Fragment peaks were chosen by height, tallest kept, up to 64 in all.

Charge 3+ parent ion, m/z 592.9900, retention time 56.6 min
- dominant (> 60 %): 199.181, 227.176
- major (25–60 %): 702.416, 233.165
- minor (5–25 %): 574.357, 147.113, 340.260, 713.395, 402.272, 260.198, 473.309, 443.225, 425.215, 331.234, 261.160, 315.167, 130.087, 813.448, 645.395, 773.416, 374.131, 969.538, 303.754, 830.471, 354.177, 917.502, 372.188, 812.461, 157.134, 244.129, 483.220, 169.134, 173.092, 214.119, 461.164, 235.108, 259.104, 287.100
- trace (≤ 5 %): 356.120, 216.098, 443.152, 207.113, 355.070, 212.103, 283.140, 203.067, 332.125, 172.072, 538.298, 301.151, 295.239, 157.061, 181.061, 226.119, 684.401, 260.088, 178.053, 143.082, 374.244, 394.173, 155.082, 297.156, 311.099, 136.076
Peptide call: LLLFSDGNSQGATAAAIK - 99%
Elemental formula: C78H129N21O26
Error: +3.6 ppm
Matched intensity: 77%
Protein match: Collagen alpha-1(VI) chain (COL6A1, A0A3Q2KM06)
Precursor neutral mass: 1775.948 Da
Stretches of unproven order: F4-S5, D6-N8, A12-T13
Peak labels:
130.087 y1-NH3
143.082 internal AA
147.113 y1
155.082 internal AT-H2O
172.072 internal GN
173.092 internal AT
199.181 a2
203.067 internal SD
207.113 internal FS-CO
214.119 internal AAA
216.098 internal SQ
226.119 internal ATA-H2O
227.176 b2
233.165 internal LF-CO
235.108 internal FS
244.129 internal ATA
259.104 internal GNS
260.088 internal SDG
260.198 y2
261.160 internal LF
287.100 internal DGN
301.151 internal GATA
315.167 internal ATAA
331.234 y3
340.260 b3
374.131 internal SDGN
374.244 internal LLF
402.272 y4
473.309 y5
574.357 b5
645.395 y7
684.401 y8-H2O
702.416 y8
812.461 y9-H2O
813.448 y9-NH3
830.471 y9
917.502 y10

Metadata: Organism: Equus caballus. Label-free proteomics of horse cheek tooth dental pulp to characterise protein changes with ageing and dental disease. Teeth came from mature adult, old healthy and diseased (apical infection) horses, with old healthy teeth as age-matched controls for disease. Recorded for this sample: material: dental pulp of cheek tooth; extract: guanidine hydrochloride extract. Proteins were proteolysed with trypsin. Spectrometer: Q Exactive HF.